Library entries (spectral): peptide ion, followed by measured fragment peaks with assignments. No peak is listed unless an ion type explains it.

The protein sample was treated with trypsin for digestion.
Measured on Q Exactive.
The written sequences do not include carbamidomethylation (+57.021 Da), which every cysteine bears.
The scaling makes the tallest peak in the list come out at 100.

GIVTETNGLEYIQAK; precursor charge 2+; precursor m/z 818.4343
129.103 64 y1-H2O
130.087 22 y1-NH3
143.118 100 a2
147.113 33 y1
171.113 81 b2
201.124 32 y2-NH3
218.151 28 y2
270.182 24 b3
328.198 23 y3-H2O
329.181 47 y3-NH3
345.142 16 internal ETN
346.209 32 y3
459.294 34 y4
622.357 35 y5
751.401 40 y6
1035.539 23 y9
1136.589 31 y10
ID confidence: confident

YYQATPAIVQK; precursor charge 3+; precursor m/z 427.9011
129.103 22 y1-H2O
130.087 7 y1-NH3
136.076 100 imm. Y
141.103 10 internal PA-CO
147.113 11 y1
157.134 3 internal AI-CO
169.098 25 internal PA
185.129 4 internal AI
200.104 5 internal QA
228.135 8 internal VQ
257.162 8 y2-H2O
258.145 15 y2-NH3
275.173 8 y2
282.182 16 internal PAI
292.131 11 internal YQ
299.140 21 a2
327.135 6 b2
363.167 3 internal YQA
374.241 13 y3
381.249 3 internal PAIV
455.194 8 b3
487.323 6 y4
526.234 4 b4
558.365 7 y5
655.417 15 y6
ID confidence: confident